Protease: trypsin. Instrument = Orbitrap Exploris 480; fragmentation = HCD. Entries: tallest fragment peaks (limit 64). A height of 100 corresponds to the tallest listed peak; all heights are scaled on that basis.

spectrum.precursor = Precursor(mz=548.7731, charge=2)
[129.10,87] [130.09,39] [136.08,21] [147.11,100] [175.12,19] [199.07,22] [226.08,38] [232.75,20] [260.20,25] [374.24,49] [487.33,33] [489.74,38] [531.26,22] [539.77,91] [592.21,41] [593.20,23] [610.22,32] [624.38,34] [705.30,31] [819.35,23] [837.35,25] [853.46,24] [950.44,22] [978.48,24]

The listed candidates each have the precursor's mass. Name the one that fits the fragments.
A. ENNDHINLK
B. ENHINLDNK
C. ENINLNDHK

A fits best.

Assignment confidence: almost certain, 99%
Identified fragments: 147.11: y1; 539.77: p-H2O 2+; 129.10: y1-H2O; 374.24: y3; 592.21: b5-H2O; 130.09: y1-NH3; 226.08: b2-H2O; 624.38: y5; 487.33: y4; 610.22: b5; 705.30: b6-H2O; 837.35: b7; 260.20: y2; 853.46: y7; 819.35: b7-H2O; 593.20: b5-NH3; 950.44: b8